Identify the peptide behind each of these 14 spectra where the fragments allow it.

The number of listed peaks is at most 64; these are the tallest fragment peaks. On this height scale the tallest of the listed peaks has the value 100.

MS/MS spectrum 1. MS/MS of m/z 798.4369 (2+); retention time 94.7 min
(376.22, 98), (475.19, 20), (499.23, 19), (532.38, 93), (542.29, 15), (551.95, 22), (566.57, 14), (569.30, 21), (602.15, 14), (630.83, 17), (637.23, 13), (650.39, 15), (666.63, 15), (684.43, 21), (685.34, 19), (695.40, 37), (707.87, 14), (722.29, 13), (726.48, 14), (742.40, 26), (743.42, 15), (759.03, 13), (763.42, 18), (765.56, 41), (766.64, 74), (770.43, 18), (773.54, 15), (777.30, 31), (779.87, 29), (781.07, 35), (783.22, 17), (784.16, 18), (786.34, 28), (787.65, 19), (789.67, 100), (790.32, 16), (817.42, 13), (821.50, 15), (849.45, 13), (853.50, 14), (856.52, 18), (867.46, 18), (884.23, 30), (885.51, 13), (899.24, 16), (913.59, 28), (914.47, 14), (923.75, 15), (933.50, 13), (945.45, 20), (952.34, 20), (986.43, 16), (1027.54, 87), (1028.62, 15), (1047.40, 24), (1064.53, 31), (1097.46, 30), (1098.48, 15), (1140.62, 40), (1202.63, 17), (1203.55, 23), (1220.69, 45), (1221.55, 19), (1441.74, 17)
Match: LDNLLNM(ox)AYGVK(tmt) 0.99
Calculated mass: 1594.8592 Da; Intensity explained: 49%; Bonds covered: 9 of 11; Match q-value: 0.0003
Annotation: [(789.67, "parent-H2O++"), (376.22, "y1"), (532.38, "y3"), (1027.54, "y7"), (766.64, "y5"), (1220.69, "b11"), (1140.62, "y8"), (695.40, "y4"), (1064.53, "b9"), (913.59, "y6"), (1047.40, "b9-NH3"), (1203.55, "b11-NH3"), (569.30, "b5"), (684.43, "y10++"), (475.19, "y2"), (1221.55, "b11 M+1"), (1202.63, "b11-H2O"), (1028.62, "y7 M+1"), (914.47, "y6 M+1")]

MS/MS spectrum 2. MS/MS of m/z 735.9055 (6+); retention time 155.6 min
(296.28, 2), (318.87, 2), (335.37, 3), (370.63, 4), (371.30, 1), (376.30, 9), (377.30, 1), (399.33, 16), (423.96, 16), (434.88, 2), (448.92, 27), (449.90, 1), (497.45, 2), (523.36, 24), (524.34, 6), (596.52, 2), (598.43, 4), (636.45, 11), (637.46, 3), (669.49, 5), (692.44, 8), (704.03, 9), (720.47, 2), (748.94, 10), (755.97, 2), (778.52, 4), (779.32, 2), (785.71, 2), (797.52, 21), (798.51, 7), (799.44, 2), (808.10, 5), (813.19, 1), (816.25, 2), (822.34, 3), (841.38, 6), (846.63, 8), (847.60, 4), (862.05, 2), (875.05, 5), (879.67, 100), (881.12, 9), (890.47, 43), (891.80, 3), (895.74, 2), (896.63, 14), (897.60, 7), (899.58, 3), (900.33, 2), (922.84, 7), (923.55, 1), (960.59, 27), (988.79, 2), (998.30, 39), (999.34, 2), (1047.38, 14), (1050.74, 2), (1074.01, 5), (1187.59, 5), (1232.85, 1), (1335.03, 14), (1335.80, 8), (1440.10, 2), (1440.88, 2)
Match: (tmt)-AIAIAAGVPVVPGTDAPITSLHEAHEFSNTYGFPIIFK(tmt) selected as M+1 0.90
Calculated mass: 4408.3877 Da; Intensity explained: 33%; Bonds covered: 9 of 37; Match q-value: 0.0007
Annotation: [(448.92, "b8++"), (523.36, "y2"), (797.52, "b7"), (399.33, "b7++"), (423.96, "y5++"), (896.63, "b8"), (636.45, "y3"), (376.30, "y1"), (846.63, "y5"), (798.51, "b7 M+1"), (897.60, "b8 M+1"), (524.34, "y2 M+1"), (669.49, "b5"), (598.43, "b4"), (847.60, "y5 M+1"), (637.46, "y3 M+1"), (1050.74, "y7"), (377.30, "y1 M+1")]

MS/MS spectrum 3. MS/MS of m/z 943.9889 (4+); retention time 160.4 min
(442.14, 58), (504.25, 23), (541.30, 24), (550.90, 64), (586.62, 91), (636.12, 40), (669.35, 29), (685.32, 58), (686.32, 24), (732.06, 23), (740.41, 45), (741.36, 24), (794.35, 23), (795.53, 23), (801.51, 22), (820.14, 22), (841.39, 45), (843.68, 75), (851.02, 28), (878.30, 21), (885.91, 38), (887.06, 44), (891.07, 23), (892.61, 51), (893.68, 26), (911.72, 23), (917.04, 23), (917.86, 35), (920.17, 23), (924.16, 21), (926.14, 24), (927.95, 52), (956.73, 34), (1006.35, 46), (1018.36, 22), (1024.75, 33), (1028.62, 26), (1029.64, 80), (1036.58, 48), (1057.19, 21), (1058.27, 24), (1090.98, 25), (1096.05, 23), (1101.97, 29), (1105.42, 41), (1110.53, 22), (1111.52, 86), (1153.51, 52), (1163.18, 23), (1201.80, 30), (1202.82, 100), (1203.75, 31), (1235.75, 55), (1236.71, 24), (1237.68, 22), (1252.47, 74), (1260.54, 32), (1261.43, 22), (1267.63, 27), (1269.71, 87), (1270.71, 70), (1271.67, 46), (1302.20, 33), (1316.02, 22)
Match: (tmt)-AVENTVQEAVGQDEAVYM(ox)EEVPLALTAQVPGLR selected as M+1 0.90
Calculated mass: 3770.9240 Da; Intensity explained: 15%; Bonds covered: 8 of 32; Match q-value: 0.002
Annotation: [(442.14, "y4"), (1235.75, "y12"), (740.41, "y7"), (841.39, "y8"), (1101.97, "y20++"), (669.35, "y6"), (1090.98, "b18++"), (1236.71, "y12 M+1"), (741.36, "y7 M+1"), (541.30, "y5")]

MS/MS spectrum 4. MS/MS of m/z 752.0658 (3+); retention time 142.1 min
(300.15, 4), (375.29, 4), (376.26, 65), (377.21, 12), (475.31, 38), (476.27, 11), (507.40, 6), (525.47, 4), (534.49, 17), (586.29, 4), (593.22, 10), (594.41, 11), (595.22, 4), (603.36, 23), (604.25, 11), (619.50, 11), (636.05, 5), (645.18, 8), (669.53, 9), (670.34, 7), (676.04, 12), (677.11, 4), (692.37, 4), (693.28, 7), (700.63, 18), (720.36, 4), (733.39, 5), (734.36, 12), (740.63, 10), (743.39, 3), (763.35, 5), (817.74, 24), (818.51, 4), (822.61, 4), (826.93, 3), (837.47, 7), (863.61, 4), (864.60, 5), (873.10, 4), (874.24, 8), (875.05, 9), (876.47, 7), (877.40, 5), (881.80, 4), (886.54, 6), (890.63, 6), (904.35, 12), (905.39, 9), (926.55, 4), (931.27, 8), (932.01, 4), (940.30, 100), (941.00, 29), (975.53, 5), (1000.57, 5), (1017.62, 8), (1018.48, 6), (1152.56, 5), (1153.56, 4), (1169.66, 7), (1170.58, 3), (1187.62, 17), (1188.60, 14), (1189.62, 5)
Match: EGTIGDM(ox)AILGITESFQVK(tmt) 0.99
Calculated mass: 2253.1765 Da; Intensity explained: 56%; Bonds covered: 9 of 18; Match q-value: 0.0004
Annotation: [(940.30, "b18++"), (376.26, "y1"), (475.31, "y2"), (603.36, "y3"), (534.49, "y7++"), (1187.62, "b12"), (1188.60, "b12 M+1"), (904.35, "b9"), (377.21, "y1 M+1"), (676.04, "y10++"), (594.41, "b12++"), (476.27, "y2 M+1"), (604.25, "y3 M+1"), (619.50, "y9++"), (905.39, "b9 M+1"), (645.18, "b13++"), (837.47, "y5"), (763.35, "a8"), (733.39, "y4-NH3"), (720.36, "b7")]

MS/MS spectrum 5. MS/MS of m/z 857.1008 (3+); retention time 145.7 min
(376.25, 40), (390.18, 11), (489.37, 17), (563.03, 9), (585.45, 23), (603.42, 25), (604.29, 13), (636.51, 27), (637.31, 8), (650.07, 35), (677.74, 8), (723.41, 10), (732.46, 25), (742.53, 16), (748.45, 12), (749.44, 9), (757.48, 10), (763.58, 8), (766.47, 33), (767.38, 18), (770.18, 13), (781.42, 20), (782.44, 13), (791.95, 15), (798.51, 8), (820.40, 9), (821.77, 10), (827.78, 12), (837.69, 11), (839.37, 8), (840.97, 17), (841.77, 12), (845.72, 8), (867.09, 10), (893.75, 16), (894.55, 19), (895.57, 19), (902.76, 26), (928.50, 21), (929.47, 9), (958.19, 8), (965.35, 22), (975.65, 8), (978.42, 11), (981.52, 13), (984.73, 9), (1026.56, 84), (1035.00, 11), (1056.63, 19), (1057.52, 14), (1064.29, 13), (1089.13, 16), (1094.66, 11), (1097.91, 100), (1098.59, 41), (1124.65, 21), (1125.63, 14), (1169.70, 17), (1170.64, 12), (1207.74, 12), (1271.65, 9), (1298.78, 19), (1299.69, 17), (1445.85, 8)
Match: (tmt)-SSYDVFQLEFN(deam)DGAYNIK(tmt) 0.90
Calculated mass: 2568.2790 Da; Intensity explained: 56%; Bonds covered: 12 of 17; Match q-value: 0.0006
Annotation: [(1097.91, "b17++"), (376.25, "y1"), (650.07, "b9++"), (766.47, "y4"), (636.51, "y9++"), (902.76, "b14++"), (603.42, "y3"), (585.45, "y3-H2O or b8++"), (928.50, "b6"), (1124.65, "y8"), (781.42, "b5"), (1298.78, "b9"), (894.55, "y6"), (1056.63, "b7"), (767.38, "y4 M+1"), (1299.69, "b9 M+1"), (489.37, "y2"), (1169.70, "b8"), (1125.63, "y8 M+1"), (1057.52, "b7 M+1"), (782.44, "b5 M+1"), (748.45, "y4-H2O or y11-H2O++"), (1170.64, "b8 M+1"), (867.09, "b13++"), (723.41, "b10++"), (821.77, "y12++"), (757.48, "y11++"), (1271.65, "y9"), (563.03, "y8++"), (929.47, "b6 M+1"), (1445.85, "b10")]

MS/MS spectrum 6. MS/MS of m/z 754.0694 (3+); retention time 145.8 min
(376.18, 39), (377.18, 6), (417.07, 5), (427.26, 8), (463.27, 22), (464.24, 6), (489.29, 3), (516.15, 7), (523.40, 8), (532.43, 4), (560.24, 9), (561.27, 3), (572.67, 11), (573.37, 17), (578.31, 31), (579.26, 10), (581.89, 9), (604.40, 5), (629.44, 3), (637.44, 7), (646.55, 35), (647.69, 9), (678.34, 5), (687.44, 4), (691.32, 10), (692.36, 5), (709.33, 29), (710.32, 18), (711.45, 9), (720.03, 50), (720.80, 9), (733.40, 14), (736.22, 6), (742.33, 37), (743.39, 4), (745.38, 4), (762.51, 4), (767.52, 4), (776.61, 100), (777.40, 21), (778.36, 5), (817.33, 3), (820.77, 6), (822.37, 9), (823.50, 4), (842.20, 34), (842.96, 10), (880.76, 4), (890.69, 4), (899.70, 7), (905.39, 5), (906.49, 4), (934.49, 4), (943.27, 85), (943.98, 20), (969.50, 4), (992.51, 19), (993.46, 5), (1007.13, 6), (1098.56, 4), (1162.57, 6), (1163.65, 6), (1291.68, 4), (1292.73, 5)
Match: (tmt)-AVN(deam)YVGAGTVEFIMDSK(tmt) 0.95
Calculated mass: 2259.1863 Da; Intensity explained: 69%; Bonds covered: 10 of 16; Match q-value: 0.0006
Annotation: [(776.61, "b13++"), (943.27, "b16++"), (720.03, "b12++"), (376.18, "y1"), (742.33, "y12++"), (646.55, "b11++"), (842.20, "b14++"), (578.31, "y3"), (709.33, "y4"), (463.27, "y2"), (710.32, "y4 M+1"), (733.40, "y12-H2O++"), (691.32, "y4-H2O"), (579.26, "y3 M+1"), (822.37, "y5"), (581.89, "b10++"), (560.24, "y3-H2O"), (377.18, "y1 M+1"), (464.24, "y2 M+1"), (1162.57, "b10"), (1163.65, "b10 M+1"), (905.39, "b7"), (823.50, "y5 M+1"), (1291.68, "b11"), (969.50, "y6"), (1098.56, "y7"), (532.43, "b9++"), (906.49, "b7 M+1")]

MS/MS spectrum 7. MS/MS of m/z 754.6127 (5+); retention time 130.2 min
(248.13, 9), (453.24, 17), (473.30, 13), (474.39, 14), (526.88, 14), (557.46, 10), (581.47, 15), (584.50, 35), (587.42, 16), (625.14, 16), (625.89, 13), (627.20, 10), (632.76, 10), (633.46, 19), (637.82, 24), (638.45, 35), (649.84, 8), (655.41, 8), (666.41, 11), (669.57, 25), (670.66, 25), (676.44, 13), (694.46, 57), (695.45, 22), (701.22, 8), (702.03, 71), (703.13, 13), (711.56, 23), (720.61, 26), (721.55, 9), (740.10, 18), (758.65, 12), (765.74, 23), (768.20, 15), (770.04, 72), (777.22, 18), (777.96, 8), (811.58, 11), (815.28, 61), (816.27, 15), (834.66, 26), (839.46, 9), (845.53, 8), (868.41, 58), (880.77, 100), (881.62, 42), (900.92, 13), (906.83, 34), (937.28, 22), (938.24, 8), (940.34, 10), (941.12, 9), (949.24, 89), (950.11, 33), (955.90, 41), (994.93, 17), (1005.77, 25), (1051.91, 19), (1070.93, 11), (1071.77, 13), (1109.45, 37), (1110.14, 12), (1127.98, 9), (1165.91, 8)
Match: (tmt)-IITHPNFN(deam)GNTLDNDIMLIK(tmt)LSSPATLNSR 0.90
Calculated mass: 3768.0286 Da; Intensity explained: 51%; Bonds covered: 14 of 29; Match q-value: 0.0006
Annotation: [(880.77, "y14++"), (949.24, "b15++"), (815.28, "y13++"), (868.41, "y22+++"), (694.46, "b4"), (955.90, "y24+++"), (1109.45, "y18++"), (584.50, "b8++"), (906.83, "y23+++"), (720.61, "b11++"), (834.66, "b13++"), (1005.77, "b16++"), (695.45, "b4 M+1"), (937.28, "y15++"), (1051.91, "y17++"), (453.24, "b6++"), (994.93, "y16++"), (526.88, "b7++"), (676.44, "b4-H2O"), (758.65, "y12++ or y7"), (1070.93, "b17++"), (557.46, "b3"), (1127.98, "b18++"), (1165.91, "y19++"), (845.53, "y8")]

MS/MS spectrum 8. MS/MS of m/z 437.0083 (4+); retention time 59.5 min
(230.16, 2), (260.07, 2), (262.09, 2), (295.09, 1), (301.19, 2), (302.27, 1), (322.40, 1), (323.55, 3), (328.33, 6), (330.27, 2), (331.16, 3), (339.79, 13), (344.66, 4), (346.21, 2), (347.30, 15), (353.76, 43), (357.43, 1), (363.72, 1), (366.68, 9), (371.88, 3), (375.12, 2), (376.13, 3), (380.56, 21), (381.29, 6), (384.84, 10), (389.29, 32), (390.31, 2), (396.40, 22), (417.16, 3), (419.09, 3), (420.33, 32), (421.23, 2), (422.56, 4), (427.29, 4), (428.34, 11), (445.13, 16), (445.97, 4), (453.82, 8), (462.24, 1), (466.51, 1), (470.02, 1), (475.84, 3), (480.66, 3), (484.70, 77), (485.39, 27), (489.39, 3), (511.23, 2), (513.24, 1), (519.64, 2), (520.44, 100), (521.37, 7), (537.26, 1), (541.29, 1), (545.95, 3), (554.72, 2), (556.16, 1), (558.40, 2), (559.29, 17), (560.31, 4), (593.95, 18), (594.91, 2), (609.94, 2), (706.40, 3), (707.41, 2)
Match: K(tmt)SNFAEALAAHK(tmt) 0.95
Calculated mass: 1744.0037 Da; Intensity explained: 72%; Bonds covered: 6 of 11; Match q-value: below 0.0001
Annotation: [(520.44, "y8++"), (484.70, "y7++"), (353.76, "b4++"), (420.33, "y6++"), (389.29, "b5++"), (396.40, "y9+++"), (593.95, "y9++"), (559.29, "b3"), (445.13, "b2 or b6-H2O++"), (347.30, "y8+++"), (428.34, "b2-NH3 or y10-H2O+++"), (384.84, "y5++"), (453.82, "b6++"), (427.29, "b2-H2O"), (560.31, "b3 M+1"), (706.40, "b4"), (489.39, "b7++"), (545.95, "b8++"), (330.27, "a1"), (707.41, "b4 M+1")]

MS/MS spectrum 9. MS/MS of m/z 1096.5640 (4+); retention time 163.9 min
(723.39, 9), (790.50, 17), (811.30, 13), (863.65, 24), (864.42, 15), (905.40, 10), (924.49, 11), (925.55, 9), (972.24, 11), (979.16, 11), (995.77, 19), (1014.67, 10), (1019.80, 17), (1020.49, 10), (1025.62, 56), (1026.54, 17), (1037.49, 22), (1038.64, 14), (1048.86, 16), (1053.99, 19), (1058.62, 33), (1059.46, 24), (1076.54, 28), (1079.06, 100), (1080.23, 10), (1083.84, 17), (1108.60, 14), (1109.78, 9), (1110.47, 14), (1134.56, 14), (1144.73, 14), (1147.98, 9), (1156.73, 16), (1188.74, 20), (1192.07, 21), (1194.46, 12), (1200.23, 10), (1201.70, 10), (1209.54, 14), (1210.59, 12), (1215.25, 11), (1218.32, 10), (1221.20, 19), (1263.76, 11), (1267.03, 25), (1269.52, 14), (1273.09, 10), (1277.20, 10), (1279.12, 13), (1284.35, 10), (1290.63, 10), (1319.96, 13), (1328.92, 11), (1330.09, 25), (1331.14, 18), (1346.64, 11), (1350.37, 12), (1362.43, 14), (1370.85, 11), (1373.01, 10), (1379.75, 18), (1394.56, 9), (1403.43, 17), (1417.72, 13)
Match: (tmt)-AALPSHVVTMLDNFPTNLHPMSQLSAAVTALNSESNFAR selected as M+2 0.85
Calculated mass: 4380.2198 Da; Intensity explained: 25%; Bonds covered: 9 of 38; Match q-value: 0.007
Annotation: [(1025.62, "b27+++"), (1058.62, "b28+++"), (863.65, "b14++"), (1037.49, "y9"), (1379.75, "y13"), (1209.54, "y11"), (1038.64, "y9 M+1"), (1144.73, "b19++"), (1108.60, "y10"), (1210.59, "y11 M+1"), (924.49, "y8"), (1328.92, "y25++"), (1109.78, "y10 M+1"), (723.39, "y6")]

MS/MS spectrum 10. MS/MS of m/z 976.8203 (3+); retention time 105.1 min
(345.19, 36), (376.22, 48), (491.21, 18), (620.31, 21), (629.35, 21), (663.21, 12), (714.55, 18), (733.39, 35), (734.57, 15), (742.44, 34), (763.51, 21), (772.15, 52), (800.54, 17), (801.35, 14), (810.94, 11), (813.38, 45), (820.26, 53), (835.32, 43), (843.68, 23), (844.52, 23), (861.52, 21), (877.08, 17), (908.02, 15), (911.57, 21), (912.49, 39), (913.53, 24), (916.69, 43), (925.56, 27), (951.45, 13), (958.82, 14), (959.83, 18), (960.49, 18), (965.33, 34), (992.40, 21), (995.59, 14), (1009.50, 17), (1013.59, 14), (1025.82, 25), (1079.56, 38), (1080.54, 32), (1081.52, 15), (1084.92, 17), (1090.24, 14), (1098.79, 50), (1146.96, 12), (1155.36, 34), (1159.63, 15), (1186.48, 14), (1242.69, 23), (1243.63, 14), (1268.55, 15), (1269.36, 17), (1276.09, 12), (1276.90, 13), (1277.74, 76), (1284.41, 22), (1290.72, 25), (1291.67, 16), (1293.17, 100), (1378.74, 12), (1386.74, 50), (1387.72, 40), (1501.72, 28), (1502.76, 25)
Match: (tmt)-NN(deam)VAIAVTYNHDGSYSMQIEDK(tmt) 0.55; (tmt)-N(deam)NVAIAVTYNHDGSYSMQIEDK(tmt) 0.35
Annotation, assuming the first: [(1293.17, "y21++"), (820.26, "y12++"), (772.15, "b12++"), (1098.79, "b18++"), (1386.74, "y10"), (376.22, "y1"), (813.38, "b6"), (916.69, "b15-H2O++"), (1387.72, "y10 M+1"), (912.49, "b7"), (1079.56, "y7"), (733.39, "y4"), (1155.36, "b19++"), (742.44, "b5"), (1080.54, "y7 M+1"), (1501.72, "y11"), (925.56, "b15++"), (1290.72, "b10"), (1502.76, "y11 M+1"), (913.53, "b7 M+1"), (1242.69, "y8"), (992.40, "y6"), (629.35, "b4"), (620.31, "y3"), (861.52, "y5"), (714.55, "b11++"), (491.21, "y2"), (800.54, "b13++"), (877.08, "y13++"), (1291.67, "b10 M+1"), (1268.55, "b21-NH3++ or b21-H2O++"), (734.57, "y4 M+1"), (1159.63, "b9-NH3"), (995.59, "b8-H2O"), (1013.59, "b8"), (1186.48, "y19++"), (1243.63, "y8 M+1"), (958.82, "y14++"), (810.94, "y12-H2O++")]

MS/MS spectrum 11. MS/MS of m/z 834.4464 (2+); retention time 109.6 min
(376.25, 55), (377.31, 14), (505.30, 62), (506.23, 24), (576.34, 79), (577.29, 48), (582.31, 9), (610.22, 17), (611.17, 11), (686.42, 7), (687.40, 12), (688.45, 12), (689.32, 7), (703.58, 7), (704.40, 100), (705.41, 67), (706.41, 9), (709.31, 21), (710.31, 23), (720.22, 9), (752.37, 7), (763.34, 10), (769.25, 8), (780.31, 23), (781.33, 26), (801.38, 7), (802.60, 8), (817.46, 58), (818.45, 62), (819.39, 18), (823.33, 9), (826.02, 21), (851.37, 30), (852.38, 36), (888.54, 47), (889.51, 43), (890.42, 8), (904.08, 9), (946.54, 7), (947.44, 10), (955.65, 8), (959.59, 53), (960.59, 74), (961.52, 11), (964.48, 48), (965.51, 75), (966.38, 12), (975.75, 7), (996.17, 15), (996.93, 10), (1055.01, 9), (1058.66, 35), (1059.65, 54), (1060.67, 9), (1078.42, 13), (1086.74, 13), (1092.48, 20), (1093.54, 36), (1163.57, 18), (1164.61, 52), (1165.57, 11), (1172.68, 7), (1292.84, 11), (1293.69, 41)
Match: YSDMIVAAIQAEK(tmt) 0.99
Calculated mass: 1666.8803 Da; Intensity explained: 44%; Bonds covered: 8 of 12; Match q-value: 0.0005
Annotation: [(704.40, "y4"), (576.34, "y3"), (505.30, "y2"), (817.46, "y5"), (376.25, "y1"), (959.59, "y7"), (964.48, "b9"), (888.54, "y6"), (1058.66, "y8"), (851.37, "b8"), (506.23, "y2 M+1"), (780.31, "b7"), (709.31, "b6"), (1092.48, "b10"), (1163.57, "b11"), (610.22, "b5"), (377.31, "y1 M+1"), (687.40, "y4-NH3"), (582.31, "a5"), (946.54, "b9-H2O"), (752.37, "a7"), (686.42, "y4-H2O")]

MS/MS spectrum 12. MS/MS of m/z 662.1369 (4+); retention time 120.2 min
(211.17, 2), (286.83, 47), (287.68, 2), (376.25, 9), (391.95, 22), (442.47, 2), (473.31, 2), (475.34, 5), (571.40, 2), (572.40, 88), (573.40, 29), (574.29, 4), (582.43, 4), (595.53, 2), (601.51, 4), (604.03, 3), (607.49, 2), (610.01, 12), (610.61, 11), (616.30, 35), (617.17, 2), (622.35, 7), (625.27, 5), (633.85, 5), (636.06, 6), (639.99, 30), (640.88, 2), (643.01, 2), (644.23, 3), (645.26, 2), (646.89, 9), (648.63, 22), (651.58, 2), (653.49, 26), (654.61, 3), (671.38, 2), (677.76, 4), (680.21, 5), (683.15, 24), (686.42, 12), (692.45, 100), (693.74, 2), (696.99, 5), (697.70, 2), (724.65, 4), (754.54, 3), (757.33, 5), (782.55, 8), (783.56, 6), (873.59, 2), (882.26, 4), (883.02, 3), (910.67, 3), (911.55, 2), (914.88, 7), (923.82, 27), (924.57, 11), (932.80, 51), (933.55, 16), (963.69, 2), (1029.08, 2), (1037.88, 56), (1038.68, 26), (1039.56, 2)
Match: (tmt)-LLHYLGHVMVN(deam)GPTTPIPVK(tmt) 0.65
Annotation: [(692.45, "b17+++"), (572.40, "y3"), (1037.88, "b17++"), (932.80, "b15++"), (286.83, "y3++"), (573.40, "y3 M+1"), (391.95, "y5++"), (376.25, "y1"), (782.55, "y5"), (696.99, "b10++"), (475.34, "y2"), (882.26, "b14++"), (754.54, "b11++"), (442.47, "y6++")]

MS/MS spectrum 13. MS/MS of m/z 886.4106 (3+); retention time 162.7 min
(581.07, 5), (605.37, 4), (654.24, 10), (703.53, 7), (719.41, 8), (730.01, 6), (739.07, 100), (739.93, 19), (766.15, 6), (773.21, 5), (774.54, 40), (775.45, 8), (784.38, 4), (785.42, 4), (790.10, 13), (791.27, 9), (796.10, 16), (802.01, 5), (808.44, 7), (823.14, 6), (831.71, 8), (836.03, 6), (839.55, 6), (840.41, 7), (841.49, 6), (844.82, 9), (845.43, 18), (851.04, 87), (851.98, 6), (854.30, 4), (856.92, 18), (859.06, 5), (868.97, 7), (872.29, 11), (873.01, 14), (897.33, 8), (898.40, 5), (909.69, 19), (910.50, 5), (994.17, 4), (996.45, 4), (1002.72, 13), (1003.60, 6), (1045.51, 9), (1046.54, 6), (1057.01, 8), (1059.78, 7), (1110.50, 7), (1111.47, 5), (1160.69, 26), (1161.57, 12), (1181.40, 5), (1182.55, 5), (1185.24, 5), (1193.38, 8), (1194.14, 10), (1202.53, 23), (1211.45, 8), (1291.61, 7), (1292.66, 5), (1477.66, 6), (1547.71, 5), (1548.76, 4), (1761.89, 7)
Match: (tmt)-VYINYYDMNAANVGWNN(deam)STFA 0.45; (tmt)-VYINYYDMNAANVGWN(deam)NSTFA 0.40
Annotation, assuming the first: [(739.07, "b10++"), (774.54, "b11++"), (1160.69, "b18++ or b7"), (1202.53, "b19-H2O++ or b19-NH3++"), (909.69, "b14++"), (1002.72, "b15++"), (654.24, "y6"), (1045.51, "b6"), (1211.45, "b19++"), (719.41, "b4"), (897.33, "y8"), (831.71, "b12++"), (1291.61, "b8"), (1110.50, "y10"), (840.41, "y7"), (730.01, "b10-H2O++"), (1046.54, "b6 M+1"), (1111.47, "y10 M+1"), (1292.66, "b8 M+1"), (1181.40, "y11"), (1547.71, "b11"), (898.40, "y8 M+1"), (1182.55, "y11 M+1"), (1548.76, "b11 M+1"), (605.37, "b3"), (996.45, "y9")]

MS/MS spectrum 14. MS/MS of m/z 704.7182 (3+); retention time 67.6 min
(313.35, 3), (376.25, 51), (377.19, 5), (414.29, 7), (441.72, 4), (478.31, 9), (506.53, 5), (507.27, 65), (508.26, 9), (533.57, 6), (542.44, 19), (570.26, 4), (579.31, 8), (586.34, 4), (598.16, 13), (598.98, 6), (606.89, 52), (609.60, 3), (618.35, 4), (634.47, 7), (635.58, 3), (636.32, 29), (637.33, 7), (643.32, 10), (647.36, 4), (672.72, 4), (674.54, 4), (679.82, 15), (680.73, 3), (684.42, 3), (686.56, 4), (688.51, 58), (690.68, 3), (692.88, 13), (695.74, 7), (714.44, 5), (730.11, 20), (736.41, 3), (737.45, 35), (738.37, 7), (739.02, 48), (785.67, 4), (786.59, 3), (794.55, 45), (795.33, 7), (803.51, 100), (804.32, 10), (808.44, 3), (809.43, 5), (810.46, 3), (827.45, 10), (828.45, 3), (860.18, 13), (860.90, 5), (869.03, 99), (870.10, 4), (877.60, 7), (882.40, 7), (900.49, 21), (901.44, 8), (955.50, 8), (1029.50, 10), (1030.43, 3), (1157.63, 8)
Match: (tmt)-KVEQLQQEYTEMK(tmt) 0.50; K(tmt)VEQLQQEYTEMK(tmt) 0.45
Annotation, assuming the first: [(803.51, "b11++"), (869.03, "b12++"), (507.27, "y2"), (688.51, "b9++"), (606.89, "b8++"), (376.25, "y1"), (739.02, "b10++"), (794.55, "b11-H2O++"), (737.45, "y4"), (636.32, "y3"), (900.49, "y5"), (730.11, "b10-H2O++"), (542.44, "b7++"), (679.82, "b9-NH3++ or b9-H2O++"), (860.18, "b12-H2O++"), (598.16, "b8-H2O++ or b8-NH3++"), (827.45, "b5"), (643.32, "y8++"), (1029.50, "y6"), (478.31, "b6++"), (508.26, "y2 M+1"), (579.31, "y7++"), (901.44, "y5 M+1"), (955.50, "b6"), (1157.63, "y7"), (882.40, "y5-H2O"), (637.33, "y3 M+1"), (414.29, "b5++"), (738.37, "y4 M+1"), (714.44, "b4"), (377.19, "y1 M+1"), (586.34, "b3"), (618.35, "y3-H2O"), (1030.43, "y6 M+1")]

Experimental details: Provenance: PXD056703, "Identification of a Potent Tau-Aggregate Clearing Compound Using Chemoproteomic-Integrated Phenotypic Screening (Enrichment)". Taxon: Homo sapiens. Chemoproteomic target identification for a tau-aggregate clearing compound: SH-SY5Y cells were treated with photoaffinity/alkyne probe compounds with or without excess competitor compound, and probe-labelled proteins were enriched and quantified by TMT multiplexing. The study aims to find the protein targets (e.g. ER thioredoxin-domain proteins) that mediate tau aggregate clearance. Sample details: strain: SH-SY5Y; material: cell lysate; extract: streptavidin enrichment of probe-labelled proteins. The digestion used trypsin. The peptide ions were fragmented by CID; the mass spectrometer was Orbitrap Fusion Lumos. Low-resolution MS/MS; allow 0.5 m/z on fragment masses.